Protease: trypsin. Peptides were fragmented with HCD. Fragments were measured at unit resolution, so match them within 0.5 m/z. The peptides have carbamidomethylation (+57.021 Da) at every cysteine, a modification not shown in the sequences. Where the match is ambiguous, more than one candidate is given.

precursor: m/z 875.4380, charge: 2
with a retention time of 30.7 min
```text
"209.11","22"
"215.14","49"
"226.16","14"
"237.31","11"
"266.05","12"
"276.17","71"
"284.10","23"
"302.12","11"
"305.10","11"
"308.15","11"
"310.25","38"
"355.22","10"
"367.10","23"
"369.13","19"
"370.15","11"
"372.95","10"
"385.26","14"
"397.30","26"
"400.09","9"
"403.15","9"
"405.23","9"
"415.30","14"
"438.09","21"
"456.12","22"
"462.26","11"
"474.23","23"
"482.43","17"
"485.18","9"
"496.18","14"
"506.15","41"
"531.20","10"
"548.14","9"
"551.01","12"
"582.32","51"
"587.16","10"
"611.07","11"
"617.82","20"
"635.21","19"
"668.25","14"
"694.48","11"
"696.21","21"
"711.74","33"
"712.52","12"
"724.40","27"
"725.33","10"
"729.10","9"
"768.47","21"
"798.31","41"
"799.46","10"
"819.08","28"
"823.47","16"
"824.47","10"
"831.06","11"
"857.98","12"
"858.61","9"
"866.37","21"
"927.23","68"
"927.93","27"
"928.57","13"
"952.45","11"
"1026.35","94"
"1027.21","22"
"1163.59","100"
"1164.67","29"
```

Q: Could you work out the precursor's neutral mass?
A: In daltons, 1748.861, from (m/z − 1.00728) × 2.

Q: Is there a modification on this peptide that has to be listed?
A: No modifications to list.

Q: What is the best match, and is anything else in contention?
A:
1. ITISTAHVEYETETR (99%)

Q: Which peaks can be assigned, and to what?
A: 215.14 = b(2), 276.17 = y(2), 310.25 = b(3)-H2O, 397.30 = b(4)-H2O, 405.23 = y(3), 415.30 = b(4), 506.15 = y(4), 582.32 = y(9)^2, 587.16 = b(6), 617.82 = y(10)^2, 635.21 = y(5), 668.25 = y(11)^2, 711.74 = y(12)^2, 724.40 = b(7), 725.33 = b(7) isotope, 768.47 = y(13)^2, 798.31 = y(6), 799.46 = y(6) isotope, 819.08 = y(14)^2, 823.47 = b(8), 824.47 = b(8) isotope, 866.37 = p-H2O^2, 927.23 = y(7), 952.45 = b(9), 1026.35 = y(8), 1027.21 = y(8) isotope, 1163.59 = y(9), 1164.67 = y(9) isotope

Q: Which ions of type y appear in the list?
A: y2, y3, y4, y5, y6, y7, y8, y9, y10, y11, y12, y13 and y14.

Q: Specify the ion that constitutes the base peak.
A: Peak at m/z 1163.59, assigned y(9): the last 9 residues (HVEYETETR), charge 1+.

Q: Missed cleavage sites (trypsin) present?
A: No site was missed.